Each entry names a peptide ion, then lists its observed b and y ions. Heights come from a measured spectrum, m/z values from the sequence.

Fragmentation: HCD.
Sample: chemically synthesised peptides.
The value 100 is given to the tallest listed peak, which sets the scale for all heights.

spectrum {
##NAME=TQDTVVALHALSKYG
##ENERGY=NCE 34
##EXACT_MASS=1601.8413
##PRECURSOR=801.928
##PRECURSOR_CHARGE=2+
Product m/z    Intensity      Annotation
--------------------------------------------
230.114        100            b2
239.103        15             y2
345.140        50             b3
367.198        15             y3
446.188        32             b4
454.230        14             y4
545.257        11             b5
567.314        10             y5
638.351        14             y6
775.410        40             y7
888.494        16             y8
959.531        27             y9
1036.542       18             b10
1058.599       38             y10
1157.668       21             y11
1373.742       38             y13
}

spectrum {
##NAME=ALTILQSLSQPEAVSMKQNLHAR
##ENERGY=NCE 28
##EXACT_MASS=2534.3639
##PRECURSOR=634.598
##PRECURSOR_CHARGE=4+
Product m/z    Intensity      Annotation
--------------------------------------------
175.119        1              y1
185.128        12             b2
246.156        1              y2
286.176        14             b3
369.704        1              y6 2+
383.215        2              y3
399.260        10             b4
418.896        1              y11 3+
433.751        1              y7 2+
494.261        39             y13 3+
496.299        1              y4
499.272        1              y8 2+
512.344        5              b5
536.947        1              y14 3+
542.788        7              y9 2+
565.958        2              y15 3+
592.322        5              y10 2+
603.653        2              y16 3+
610.342        1              y5
627.840        14             y11 2+
632.663        3              y17 3+
675.350        6              y18 3+
692.362        7              y12 2+
713.044        9              y19 3+
727.435        4              b7
738.401        3              y6
740.888        100            y13 2+
784.422        1              y21 3+
804.917        6              y14 2+
848.433        26             y15 2+
866.495        2              y7
904.975        7              y16 2+
948.491        21             y17 2+
997.536        1              y8
1012.521       3              y18 2+
1055.609       1              b10
1069.063       2              y19 2+
1084.568       2              y9
1480.769       1              y13
}

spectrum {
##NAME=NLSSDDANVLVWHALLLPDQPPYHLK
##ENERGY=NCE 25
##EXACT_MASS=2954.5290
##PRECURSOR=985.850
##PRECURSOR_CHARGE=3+
Product m/z    Intensity      Annotation
--------------------------------------------
147.113        2              y1
228.134        100            b2
260.197        3              y2
315.166        18             b3
397.256        3              y3
517.225        5              b5
547.785        31             y9 2+
604.327        7              y10 2+
632.252        4              b6
657.372        3              y5
660.869        2              y11 2+
703.289        4              b7
754.425        22             y6
761.868        6              b14 2+
818.410        8              b15 2+
821.459        3              y14 2+
874.952        7              b16 2+
882.483        16             y7
914.499        8              y15 2+
916.401        6              b9
931.494        5              b17 2+
964.033        7              y16 2+
997.510        3              y8
1020.575       9              y17 2+
1029.485       3              b10
1070.109       2              y18 2+
1094.563       67             y9
1127.131       7              y19 2+
1162.649       4              y20 2+
1207.647       15             y10
1220.163       5              y21 2+
1277.676       6              y22 2+
1320.731       29             y11
1321.192       15             y23 2+
1348.677       2              b24 2+
1364.708       30             y24 2+
1433.815       3              y12
1504.852       5              y13
1522.729       3              b14
1641.911       3              y14
}

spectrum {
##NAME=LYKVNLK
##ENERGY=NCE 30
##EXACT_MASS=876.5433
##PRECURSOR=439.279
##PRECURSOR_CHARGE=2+
Product m/z    Intensity      Annotation
--------------------------------------------
147.113        13             y1
260.197        7              y2
277.155        9              b2
301.205        7              y5 2+
374.240        20             y3
382.737        30             y6 2+
405.250        1              b3
473.308        45             y4
504.318        3              b4
601.403        100            y5
618.361        10             b5
731.445        2              b6
764.466        58             y6
}

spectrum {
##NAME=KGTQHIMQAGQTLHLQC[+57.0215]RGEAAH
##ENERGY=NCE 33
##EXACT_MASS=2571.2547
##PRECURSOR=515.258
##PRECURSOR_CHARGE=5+
Product m/z    Intensity      Annotation
--------------------------------------------
156.077        100            y1
186.124        1              b2
227.114        9              y2
276.648        18             b5 2+
287.171        1              b3
298.151        5              y3
308.829        1              b8 3+
320.662        1              y6 2+
333.190        12             b6 2+
393.521        19             y10 3+
398.710        5              b7 2+
400.677        2              y7 2+
415.230        4              b4
427.194        1              y4
427.884        1              b12 3+
431.216        3              y11 3+
462.740        9              b8 2+
464.706        8              y8 2+
464.898        4              y12 3+
484.215        2              y5
498.258        7              b9 2+
507.584        1              y13 3+
511.265        2              b14 3+
521.248        30             y9 2+
526.592        9              y14 3+
526.769        9              b10 2+
550.271        14             y15 3+
552.289        48             b5
589.778        41             y10 2+
590.798        14             b11 2+
592.957        4              y16 3+
636.637        7              y17 3+
640.316        1              y6
641.322        3              b12 2+
644.989        1              b17 3+
646.320        9              y11 2+
665.373        5              b6
674.332        2              y18 3+
696.844        11             y12 2+
697.864        5              b13 2+
720.018        2              y19 3+
760.873        2              y13 2+
766.394        1              b14 2+
789.384        13             y14 2+
796.413        4              b7
800.347        2              y7
815.394        1              y22 3+
824.902        16             y15 2+
888.932        2              y16 2+
924.472        1              b8
928.405        5              y8
954.452        1              y17 2+
995.509        1              b9
1041.489       4              y9
1052.531       1              b10
1178.548       2              y10
}

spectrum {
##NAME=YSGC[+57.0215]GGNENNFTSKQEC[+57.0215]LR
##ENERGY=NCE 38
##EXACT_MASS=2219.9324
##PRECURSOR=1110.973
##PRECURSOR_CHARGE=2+
Product m/z    Intensity      Annotation
--------------------------------------------
175.119        48             y1
251.103        8              b2
448.234        53             y3
577.276        49             y4
705.335        96             y5
833.430        38             y6
920.462        77             y7
1021.510       100            y8
1168.578       47             y9
1282.621       36             y10
1396.664       35             y11
}

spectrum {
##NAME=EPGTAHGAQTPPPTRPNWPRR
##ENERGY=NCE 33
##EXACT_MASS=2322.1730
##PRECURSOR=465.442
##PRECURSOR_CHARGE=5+
Product m/z    Intensity      Annotation
--------------------------------------------
175.119        40             y1
214.640        6              y3 2+
227.103        14             b2
393.888        6              y9 3+
426.239        68             y10 3+
428.273        4              y3
458.590        62             y11 3+
492.272        7              y12 3+
558.638        5              y14 3+
577.645        5              y15 3+
590.328        54             y9 2+
638.855        100            y10 2+
687.381        67             y11 2+
737.905        8              y12 2+
}

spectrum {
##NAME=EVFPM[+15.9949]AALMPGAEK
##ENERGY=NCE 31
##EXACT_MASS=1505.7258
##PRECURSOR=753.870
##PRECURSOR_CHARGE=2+
Product m/z    Intensity      Annotation
--------------------------------------------
147.113        14             y1
229.118        34             b2
276.155        11             y2
347.193        2              y3
404.214        3              y4
501.267        79             y5
517.754        3              y10 2+
566.280        100            y11 2+
632.307        23             y6
639.815        15             y12 2+
745.391        16             y7
816.428        19             y8
887.466        37             y9
1034.501       12             y10
1131.554       22             y11
1278.622       2              y12
}